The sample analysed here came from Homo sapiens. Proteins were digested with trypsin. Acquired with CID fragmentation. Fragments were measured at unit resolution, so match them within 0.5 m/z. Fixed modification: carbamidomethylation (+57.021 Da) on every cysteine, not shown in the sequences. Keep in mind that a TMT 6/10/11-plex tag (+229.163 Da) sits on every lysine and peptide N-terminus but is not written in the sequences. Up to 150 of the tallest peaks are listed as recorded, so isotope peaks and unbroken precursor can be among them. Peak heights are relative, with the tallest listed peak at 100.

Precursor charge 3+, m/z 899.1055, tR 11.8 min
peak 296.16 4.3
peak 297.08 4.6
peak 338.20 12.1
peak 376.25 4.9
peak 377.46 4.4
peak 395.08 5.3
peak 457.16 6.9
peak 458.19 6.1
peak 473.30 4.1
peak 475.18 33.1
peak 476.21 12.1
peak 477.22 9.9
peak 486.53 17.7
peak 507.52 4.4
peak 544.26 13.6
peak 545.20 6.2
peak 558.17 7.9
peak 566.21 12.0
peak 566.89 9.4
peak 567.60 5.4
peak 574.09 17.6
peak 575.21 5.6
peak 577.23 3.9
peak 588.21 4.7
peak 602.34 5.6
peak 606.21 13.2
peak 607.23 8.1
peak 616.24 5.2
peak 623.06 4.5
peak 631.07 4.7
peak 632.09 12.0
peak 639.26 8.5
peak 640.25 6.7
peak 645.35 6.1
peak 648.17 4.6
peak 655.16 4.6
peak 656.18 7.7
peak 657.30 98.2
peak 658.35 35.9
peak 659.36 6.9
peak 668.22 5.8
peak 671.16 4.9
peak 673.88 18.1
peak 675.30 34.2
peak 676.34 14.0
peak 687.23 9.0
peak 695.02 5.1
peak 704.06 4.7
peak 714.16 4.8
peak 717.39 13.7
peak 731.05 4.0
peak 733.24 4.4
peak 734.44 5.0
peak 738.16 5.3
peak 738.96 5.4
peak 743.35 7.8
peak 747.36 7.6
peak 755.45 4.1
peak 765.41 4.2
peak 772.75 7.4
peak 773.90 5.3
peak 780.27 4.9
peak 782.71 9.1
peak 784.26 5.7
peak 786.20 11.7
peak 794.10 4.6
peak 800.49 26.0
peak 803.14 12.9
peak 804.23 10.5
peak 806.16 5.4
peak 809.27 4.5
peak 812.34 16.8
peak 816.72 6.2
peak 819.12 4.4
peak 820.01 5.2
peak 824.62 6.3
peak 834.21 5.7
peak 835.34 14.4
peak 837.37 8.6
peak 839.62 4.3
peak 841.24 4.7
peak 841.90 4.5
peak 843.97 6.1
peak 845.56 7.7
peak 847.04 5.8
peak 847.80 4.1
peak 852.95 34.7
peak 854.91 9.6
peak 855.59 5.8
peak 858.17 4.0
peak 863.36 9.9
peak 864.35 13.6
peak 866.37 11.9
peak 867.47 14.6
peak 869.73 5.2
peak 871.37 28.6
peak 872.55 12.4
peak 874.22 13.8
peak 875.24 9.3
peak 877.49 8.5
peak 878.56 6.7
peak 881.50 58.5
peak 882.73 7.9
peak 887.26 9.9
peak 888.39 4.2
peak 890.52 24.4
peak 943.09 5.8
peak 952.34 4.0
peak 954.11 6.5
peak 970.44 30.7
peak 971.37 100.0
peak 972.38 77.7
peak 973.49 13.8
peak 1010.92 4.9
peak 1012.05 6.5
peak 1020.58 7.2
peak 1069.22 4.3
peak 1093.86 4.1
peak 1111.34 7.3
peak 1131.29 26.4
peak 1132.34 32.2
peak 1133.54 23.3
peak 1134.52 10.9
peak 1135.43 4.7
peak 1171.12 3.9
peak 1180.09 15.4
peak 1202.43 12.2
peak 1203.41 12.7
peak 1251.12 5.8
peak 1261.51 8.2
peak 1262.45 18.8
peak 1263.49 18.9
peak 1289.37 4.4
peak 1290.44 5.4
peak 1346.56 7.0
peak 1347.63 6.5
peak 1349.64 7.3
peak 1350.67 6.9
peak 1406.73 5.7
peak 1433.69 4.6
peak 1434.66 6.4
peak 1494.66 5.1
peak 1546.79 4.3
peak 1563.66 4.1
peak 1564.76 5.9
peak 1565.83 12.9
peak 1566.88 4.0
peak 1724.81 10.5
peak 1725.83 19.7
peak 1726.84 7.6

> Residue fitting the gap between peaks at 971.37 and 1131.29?
Taking the difference yields 159.92, in agreement with cysteine (C) with carbamidomethylation, residue mass 160.03.

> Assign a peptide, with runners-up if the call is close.
1. LNSLPSEYESGSACPAQTVHYR (secure, 99%)

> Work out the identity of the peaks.
475.18  y3
574.09  y4
675.30  y5
874.22  y7
971.37  y8
1131.29  y9
566.21  y9++
1202.43  y10
645.35  y11++
1346.56  y12
673.88  y12++
1433.69  y13
717.39  y13++
544.26  b3
657.30  b4
970.44  b7
1262.45  b9
1349.64  b10
1406.73  b11
1564.76  b13
782.71  b13++
1724.81  b14
1261.51  b21++
786.20  y6-NH3
639.26  b4-H2O
338.20  y2 or y5++
863.36  y15++ or b14++
476.21  y3 isotope
545.20  b3 isotope
575.21  y4 isotope
658.35  b4 isotope
676.34  y5 isotope
875.24  y7 isotope
972.38  y8 isotope
1347.63  y12 isotope
1350.67  b10 isotope

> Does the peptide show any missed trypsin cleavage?
None.